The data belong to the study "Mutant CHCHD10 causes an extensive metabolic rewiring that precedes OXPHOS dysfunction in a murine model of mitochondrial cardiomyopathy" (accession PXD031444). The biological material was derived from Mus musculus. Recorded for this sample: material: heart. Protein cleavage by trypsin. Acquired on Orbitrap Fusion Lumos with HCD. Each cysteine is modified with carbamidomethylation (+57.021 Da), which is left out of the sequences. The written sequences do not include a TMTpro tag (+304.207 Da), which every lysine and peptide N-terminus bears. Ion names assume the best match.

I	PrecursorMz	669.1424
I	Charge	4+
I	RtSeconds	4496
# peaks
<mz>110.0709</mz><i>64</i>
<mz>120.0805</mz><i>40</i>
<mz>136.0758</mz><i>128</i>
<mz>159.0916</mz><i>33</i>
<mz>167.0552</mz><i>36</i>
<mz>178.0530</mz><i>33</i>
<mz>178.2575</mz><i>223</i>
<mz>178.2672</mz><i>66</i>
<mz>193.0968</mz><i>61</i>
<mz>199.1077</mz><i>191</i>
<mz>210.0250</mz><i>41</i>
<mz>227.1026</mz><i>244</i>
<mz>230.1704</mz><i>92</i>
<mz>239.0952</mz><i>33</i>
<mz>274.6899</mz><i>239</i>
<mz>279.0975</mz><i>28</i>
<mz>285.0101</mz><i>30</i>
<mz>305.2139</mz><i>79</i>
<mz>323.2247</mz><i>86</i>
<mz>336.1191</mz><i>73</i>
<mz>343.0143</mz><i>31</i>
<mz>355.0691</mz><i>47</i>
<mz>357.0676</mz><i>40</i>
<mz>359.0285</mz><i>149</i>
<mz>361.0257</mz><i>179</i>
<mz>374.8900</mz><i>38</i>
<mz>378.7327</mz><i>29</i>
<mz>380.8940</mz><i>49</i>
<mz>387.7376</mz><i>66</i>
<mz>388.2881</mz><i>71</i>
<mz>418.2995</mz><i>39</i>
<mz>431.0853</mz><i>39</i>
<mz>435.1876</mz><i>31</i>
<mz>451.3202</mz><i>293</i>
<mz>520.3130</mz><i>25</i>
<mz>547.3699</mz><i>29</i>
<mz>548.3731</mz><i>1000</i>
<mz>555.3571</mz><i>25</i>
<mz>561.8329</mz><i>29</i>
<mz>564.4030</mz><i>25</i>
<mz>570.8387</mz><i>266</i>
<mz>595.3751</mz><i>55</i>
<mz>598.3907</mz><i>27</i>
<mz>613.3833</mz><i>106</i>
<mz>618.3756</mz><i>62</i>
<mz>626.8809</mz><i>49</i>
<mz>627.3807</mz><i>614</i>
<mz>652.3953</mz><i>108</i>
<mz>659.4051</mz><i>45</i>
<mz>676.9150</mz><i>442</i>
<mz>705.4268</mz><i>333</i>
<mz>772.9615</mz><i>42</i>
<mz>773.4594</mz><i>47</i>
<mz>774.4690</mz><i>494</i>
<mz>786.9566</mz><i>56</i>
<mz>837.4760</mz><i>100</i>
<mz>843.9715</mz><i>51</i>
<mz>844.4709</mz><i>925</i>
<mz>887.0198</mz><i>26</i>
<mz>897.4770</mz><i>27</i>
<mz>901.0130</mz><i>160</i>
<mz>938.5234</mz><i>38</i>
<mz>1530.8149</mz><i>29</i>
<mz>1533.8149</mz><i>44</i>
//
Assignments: y1 +K (451.3202) | y2 +P (548.3731) | y2++ (274.6899) | y4 +PE (774.4690) | y4++ (387.7376) | b4++ (520.3130) | b5++ +T (570.8387) | b6++ +L (627.3807) | b7++ +V (676.9150) | b8++ +G (705.4268) | b9++ +Y (786.9566) | b10++ +D (844.4709) | b11++ +L (901.0130) | y3-H2O (659.4051) | y4-H2O++ (378.7327) | b5-H2O++ (561.8329) | b6-H2O++ (618.3756) | internal PE-CO (199.1077) | internal PE (227.1026) | internal YD (279.0975) | internal GYD (336.1191) | internal VGYD (435.1876) | immonium Y (136.0758) | tag ion (305.2139)
Peptide call: KGMNTLVGYDLVPEPK
Posterior probability: 99%
Calculated monoisotopic mass: 2672.5393 Da | Precursor error: +0.4 ppm | Intensity explained: 71% | Bond coverage: 11 of 15 | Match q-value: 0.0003 | Source protein: Cytochrome c oxidase subunit 5A, mitochondrial (Cox5a, P12787) | Protein positions: 68-83 | Neutral mass: 2672.540 Da